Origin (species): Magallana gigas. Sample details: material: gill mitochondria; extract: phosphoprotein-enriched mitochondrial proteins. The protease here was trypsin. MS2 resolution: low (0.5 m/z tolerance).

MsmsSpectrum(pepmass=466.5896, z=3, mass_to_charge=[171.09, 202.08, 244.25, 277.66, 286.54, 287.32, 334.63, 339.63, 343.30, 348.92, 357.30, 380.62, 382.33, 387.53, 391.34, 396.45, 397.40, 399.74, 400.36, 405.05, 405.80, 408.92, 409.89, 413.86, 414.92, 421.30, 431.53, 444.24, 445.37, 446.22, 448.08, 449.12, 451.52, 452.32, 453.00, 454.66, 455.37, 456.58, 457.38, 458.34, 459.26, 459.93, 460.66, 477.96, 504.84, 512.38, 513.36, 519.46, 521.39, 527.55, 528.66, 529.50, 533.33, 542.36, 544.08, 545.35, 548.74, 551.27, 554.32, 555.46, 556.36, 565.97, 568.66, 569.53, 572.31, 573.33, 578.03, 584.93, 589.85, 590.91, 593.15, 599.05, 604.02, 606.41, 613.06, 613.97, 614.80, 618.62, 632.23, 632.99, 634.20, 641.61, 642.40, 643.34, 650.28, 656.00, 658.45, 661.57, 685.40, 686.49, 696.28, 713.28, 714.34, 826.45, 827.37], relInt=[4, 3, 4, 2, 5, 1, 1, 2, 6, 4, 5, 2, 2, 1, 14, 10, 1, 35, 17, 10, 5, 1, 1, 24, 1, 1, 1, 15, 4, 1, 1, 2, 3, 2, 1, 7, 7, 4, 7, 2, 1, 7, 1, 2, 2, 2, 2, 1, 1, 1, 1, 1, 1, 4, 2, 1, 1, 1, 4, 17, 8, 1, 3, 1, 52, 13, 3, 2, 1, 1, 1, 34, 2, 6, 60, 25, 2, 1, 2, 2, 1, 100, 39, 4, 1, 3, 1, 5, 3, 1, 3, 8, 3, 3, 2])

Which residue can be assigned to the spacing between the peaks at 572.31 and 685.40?
The spacing comes out at 113.09. That corresponds to leucine or isoleucine (L/I), residue mass 113.08.

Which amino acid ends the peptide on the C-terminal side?
Residue: lysine (K).

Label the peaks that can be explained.
  244.25 y2 +PK
  444.24 y4 +SL
  572.31 y5 +Q
  685.40 y6 +I
  343.30 y6^2
  542.36 y9^2 +HNF
  599.05 y10^2 +I
  399.74 y10^3
  656.00 y11^2 +N
  202.08 b2 +SN
  713.28 b6
  826.45 b7 +I
  413.86 b7^2
  554.32 y5-H2O
  405.05 b7-H2O^2 or b7-NH3^2
  445.37 y4 isotope
  573.33 y5 isotope
  686.49 y6 isotope
  714.34 b6 isotope
  827.37 b7 isotope

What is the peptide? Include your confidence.
1) SNIHNFIQSLPK [high, 99%]

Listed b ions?
b2, b6 and b7.

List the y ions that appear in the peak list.
y2, y4, y5, y6, y9, y10 and y11.